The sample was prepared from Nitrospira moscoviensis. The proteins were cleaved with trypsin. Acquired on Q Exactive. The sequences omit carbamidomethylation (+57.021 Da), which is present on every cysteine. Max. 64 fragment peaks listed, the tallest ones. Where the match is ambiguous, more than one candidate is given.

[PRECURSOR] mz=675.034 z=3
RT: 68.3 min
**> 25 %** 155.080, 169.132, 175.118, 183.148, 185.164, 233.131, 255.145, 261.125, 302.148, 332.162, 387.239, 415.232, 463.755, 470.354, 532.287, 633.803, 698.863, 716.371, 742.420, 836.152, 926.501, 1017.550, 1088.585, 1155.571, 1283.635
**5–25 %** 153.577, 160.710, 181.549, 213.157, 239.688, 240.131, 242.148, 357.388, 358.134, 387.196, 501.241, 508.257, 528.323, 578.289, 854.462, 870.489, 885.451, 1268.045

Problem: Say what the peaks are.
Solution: 302.148 = int(PGF); 185.164 = a2; 415.232 = y7 2+; 926.501 = y8; 463.755 = y8 2+; 175.118 = y1; 1155.571 = y11; 716.371 = y6; 1283.635 = y12; 698.863 = y13 2+; 633.803 = y12-NH3 2+; 501.241 = y4; 387.196 = y3; 578.289 = y11 2+; 358.134 = int(QGGD); 213.157 = b2

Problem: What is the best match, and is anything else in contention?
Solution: IVPGFIIQGGDPLSKNPDR
Conf.: very high

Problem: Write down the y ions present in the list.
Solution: y1, y3, y4, y6, y7, y8, y11, y12 and y13.